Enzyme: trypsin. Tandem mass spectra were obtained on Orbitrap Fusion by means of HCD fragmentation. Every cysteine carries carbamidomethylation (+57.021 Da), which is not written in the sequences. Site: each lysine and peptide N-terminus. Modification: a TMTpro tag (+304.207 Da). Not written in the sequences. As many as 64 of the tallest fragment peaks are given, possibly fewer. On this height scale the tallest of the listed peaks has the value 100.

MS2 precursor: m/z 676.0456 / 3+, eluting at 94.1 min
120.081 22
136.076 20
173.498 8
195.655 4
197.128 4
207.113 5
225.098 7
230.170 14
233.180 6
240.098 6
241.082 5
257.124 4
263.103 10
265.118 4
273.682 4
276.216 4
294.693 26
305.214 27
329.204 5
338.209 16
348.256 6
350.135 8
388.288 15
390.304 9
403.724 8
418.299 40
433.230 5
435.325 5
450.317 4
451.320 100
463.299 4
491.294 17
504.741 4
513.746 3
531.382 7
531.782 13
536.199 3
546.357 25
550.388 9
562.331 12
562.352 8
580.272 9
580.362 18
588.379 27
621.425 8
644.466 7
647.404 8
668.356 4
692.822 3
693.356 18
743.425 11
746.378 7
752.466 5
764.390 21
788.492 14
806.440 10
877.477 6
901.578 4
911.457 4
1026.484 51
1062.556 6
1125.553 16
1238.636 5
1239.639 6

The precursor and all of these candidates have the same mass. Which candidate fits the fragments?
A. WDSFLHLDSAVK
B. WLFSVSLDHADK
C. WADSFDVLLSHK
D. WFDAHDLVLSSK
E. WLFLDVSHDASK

WADSFDVLLSHK, labeled C.

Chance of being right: 0.99
Fragment annotation:
m/z 451.320: y1
m/z 588.379: y2
m/z 294.693: y2^2
m/z 338.209: y3^2
m/z 788.492: y4
m/z 901.578: y5
m/z 491.294: b1
m/z 562.331: b2
m/z 764.390: b4
m/z 911.457: b5
m/z 1026.484: b6
m/z 1125.553: b7
m/z 1238.636: b8
m/z 329.204: y3-18^2
m/z 746.378: b4-18
m/z 463.299: a1
m/z 225.098: internal SH
m/z 263.103: internal FD
m/z 350.135: internal DSF
m/z 120.081: imm(F)
m/z 305.214: tag ion
m/z 1239.639: b8 isotope